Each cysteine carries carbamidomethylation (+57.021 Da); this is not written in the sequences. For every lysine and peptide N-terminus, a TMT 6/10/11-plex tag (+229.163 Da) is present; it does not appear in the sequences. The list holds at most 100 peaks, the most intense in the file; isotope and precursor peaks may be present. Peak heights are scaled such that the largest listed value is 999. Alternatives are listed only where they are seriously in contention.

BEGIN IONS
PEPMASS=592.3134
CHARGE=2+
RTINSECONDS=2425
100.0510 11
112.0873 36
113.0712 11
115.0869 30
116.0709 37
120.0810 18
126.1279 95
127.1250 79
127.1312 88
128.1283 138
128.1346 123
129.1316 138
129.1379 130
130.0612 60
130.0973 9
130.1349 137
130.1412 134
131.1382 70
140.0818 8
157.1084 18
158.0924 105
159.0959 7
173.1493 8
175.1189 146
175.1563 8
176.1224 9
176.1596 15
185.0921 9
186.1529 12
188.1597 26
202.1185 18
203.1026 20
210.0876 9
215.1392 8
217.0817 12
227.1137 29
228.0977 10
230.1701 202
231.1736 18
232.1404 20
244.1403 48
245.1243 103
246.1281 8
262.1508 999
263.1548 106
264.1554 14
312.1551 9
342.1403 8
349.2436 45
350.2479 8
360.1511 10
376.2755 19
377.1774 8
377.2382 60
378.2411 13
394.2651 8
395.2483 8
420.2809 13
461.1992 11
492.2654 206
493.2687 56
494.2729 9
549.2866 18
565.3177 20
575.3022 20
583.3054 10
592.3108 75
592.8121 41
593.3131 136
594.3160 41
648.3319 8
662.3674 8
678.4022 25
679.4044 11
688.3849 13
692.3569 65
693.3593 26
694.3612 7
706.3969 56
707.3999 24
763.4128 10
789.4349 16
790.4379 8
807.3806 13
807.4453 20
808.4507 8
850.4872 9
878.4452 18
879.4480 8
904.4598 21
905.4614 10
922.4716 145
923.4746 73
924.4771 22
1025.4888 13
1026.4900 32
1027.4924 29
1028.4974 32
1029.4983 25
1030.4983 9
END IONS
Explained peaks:
175.1189	y1 +R
262.1508	y2 +S
377.1774	y3 +D
692.3569	y6 +TLT
807.3806	y7 +D
377.2382	b1 +F
492.2654	b2 +D
706.3969	b4 +TL
807.4453	b5 +T
922.4716	b6 +D
157.1084	y1-H2O
158.0924	y1-NH3
244.1403	y2-H2O
245.1243	y2-NH3
360.1511	y3-NH3
461.1992	y4-NH3
575.3022	b3-H2O
688.3849	b4-H2O
789.4349	b5-H2O
904.4598	b6-H2O
349.2436	a1
565.3177	a3
678.4022	a4
583.3054	parent-H2O++
592.3108	parent++
215.1392	TL internal
217.0817	DT internal
112.0873	imm. R-NH3
120.0810	imm. F
230.1701	intact tag
126.1279	reporter ion
127.1250	reporter ion
127.1312	reporter ion
128.1283	reporter ion
128.1346	reporter ion
129.1316	reporter ion
129.1379	reporter ion
130.1349	reporter ion
130.1412	reporter ion
131.1382	reporter ion
159.0959	y1-NH3 iso1
176.1224	y1 iso1
231.1736	intact tag iso1
246.1281	y2-NH3 iso1
263.1548	y2 iso1
264.1554	y2 iso2
350.2479	a1 iso1
378.2411	b1 iso1
493.2687	b2 iso1
494.2729	b2 iso2
592.8121	parent++ iso1
679.4044	a4 iso1
693.3593	y6 iso1
694.3612	y6 iso2
707.3999	b4 iso1
790.4379	b5-H2O iso1
808.4507	b5 iso1
905.4614	b6-H2O iso1
923.4746	b6 iso1
924.4771	b6 iso2
Peptide: FDTLTDSR, secure, 99%
Elemental formula: C48[13C]4H83N12[15N]O18 | Calculated monoisotopic mass: 1182.6084 Da | Cleavages seen: 6 of 7 | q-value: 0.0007 | From protein: Guanylate cyclase soluble subunit beta-1 (Gucy1b1, O54865) | Species: Mus musculus

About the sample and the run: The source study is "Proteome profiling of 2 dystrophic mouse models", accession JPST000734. Organism(s): Mus musculus. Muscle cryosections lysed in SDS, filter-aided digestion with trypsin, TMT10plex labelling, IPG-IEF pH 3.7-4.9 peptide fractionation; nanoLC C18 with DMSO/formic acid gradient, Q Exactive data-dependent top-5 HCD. Conditions of this sample: strain: C57BL/6 background; material: tibialis anterior muscle; health: mixed: healthy and Duchenne muscular dystrophy models; time: 16 weeks of age; multiplexed genotypes: wild type, mdx, mdx52 (3 mice each); fraction: IEF fraction 20. Peptides were produced with trypsin as the protease. Fragmentation was carried out by HCD, with Q Exactive as the instrument.